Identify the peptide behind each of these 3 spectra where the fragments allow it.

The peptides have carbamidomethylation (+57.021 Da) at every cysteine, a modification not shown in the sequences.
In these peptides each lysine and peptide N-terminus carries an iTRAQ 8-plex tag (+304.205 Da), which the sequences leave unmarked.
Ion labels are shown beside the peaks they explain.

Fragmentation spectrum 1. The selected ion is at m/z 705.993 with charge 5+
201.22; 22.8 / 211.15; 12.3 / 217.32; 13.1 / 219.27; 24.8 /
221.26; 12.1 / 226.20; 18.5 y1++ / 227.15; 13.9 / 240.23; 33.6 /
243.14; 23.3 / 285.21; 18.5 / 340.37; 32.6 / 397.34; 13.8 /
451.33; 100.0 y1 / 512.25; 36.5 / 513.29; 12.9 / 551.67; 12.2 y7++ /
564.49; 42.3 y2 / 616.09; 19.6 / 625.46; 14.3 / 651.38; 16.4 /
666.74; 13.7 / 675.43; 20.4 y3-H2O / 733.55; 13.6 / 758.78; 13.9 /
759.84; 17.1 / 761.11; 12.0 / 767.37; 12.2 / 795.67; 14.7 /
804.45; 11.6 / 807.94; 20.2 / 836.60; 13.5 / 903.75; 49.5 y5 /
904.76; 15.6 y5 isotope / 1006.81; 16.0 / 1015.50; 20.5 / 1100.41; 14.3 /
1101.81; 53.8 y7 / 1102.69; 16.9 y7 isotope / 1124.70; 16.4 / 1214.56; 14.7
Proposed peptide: IHISDVM[Oxidation]ATDLPGLEDLGVQPTPLELK
Match confidence: 60%
Competing matches: something unlisted (40%)

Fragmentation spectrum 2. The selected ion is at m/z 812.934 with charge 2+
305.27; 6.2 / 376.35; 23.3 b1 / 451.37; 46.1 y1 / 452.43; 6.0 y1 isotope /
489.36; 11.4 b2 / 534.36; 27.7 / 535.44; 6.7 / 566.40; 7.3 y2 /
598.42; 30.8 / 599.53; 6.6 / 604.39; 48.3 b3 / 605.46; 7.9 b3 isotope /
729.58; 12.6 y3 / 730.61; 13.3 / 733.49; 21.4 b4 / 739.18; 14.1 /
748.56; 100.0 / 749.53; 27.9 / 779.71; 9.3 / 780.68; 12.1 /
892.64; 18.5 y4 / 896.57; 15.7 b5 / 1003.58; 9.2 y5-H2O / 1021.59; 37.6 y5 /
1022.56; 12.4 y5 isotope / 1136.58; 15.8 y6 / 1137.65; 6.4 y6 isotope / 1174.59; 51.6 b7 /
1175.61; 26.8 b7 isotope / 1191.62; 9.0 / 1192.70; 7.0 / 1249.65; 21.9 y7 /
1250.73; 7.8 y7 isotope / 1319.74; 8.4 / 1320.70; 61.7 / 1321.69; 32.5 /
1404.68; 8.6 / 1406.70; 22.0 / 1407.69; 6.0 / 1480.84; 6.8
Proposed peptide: ALDEYYDK
Match confidence: 99%

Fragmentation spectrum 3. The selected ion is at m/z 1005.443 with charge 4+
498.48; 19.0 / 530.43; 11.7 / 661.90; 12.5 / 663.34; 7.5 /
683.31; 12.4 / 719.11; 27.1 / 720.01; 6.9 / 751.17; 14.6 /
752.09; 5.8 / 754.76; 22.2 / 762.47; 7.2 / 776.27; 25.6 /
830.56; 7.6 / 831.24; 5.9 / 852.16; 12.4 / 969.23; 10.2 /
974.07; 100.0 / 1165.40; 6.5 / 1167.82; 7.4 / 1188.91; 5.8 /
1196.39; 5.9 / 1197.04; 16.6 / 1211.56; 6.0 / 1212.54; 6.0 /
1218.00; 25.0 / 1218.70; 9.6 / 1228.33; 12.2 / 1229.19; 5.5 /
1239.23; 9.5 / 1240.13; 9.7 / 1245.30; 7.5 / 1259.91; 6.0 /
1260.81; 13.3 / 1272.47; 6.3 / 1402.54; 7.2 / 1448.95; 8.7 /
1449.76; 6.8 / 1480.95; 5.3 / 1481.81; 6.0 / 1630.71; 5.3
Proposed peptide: unidentified

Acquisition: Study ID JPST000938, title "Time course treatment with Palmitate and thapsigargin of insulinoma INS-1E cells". The analysed material came from Rattus rattus. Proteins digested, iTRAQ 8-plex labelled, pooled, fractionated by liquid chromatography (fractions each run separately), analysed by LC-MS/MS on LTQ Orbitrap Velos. Protease used: trypsin. Instrument: LTQ Orbitrap Velos (fragmentation by CID). Low-resolution MS/MS; allow 0.5 m/z on fragment masses.